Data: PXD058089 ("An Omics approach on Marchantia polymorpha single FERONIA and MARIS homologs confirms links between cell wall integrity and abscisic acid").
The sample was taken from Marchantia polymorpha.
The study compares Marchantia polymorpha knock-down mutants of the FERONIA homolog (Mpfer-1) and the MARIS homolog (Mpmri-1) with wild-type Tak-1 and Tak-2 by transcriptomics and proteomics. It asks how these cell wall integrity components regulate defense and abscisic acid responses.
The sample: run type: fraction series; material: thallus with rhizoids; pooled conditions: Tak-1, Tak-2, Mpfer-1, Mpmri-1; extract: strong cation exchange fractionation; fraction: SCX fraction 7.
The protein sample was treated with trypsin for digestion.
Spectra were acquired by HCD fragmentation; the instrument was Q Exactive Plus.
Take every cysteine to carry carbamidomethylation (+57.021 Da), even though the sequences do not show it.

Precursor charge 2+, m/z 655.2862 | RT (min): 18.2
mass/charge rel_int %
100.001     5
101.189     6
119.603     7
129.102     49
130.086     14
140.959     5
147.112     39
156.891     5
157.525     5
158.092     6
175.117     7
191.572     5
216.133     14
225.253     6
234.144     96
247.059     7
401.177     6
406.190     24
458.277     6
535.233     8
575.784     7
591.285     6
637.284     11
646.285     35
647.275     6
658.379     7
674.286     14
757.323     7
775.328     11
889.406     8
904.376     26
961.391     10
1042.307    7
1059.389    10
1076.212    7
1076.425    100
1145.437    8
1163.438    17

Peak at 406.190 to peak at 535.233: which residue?
The peaks are 129.043 apart, matching glutamate (E) with residue mass 129.043.

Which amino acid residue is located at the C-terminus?
It is lysine (K).

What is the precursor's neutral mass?
M = (m/z − 1.00728) × 2 = 1308.558 Da.

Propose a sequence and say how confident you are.
1) RDESWTEGDSK (very high, 99%)

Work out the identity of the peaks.
y1-18 at 129.102 | y1-17 at 130.086 | y1 at 147.112 | y2-18 at 216.133 | y2 at 234.144 | b3 at 401.177 | y4 at 406.190 | y5 at 535.233 | p-18^2 at 646.285 | b5 at 674.286 | b6-18 at 757.323 | b6 at 775.328 | b7 at 904.376 | b8 at 961.391 | b9-17 at 1059.389 | b9 at 1076.425 | b10-18 at 1145.437 | b10 at 1163.438

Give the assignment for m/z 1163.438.
m/z 1163.438 is b10: the first 10 residues (RDESWTEGDS), charge 1+.

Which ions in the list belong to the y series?
y1, y2, y4 and y5.

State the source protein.
Uncharacterized protein (AXG93_3556s1030, A0A176WJB8), residues 637 to 647.

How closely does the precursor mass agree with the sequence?
The m/z should be 655.2864 in theory, so the error is -0.3 ppm.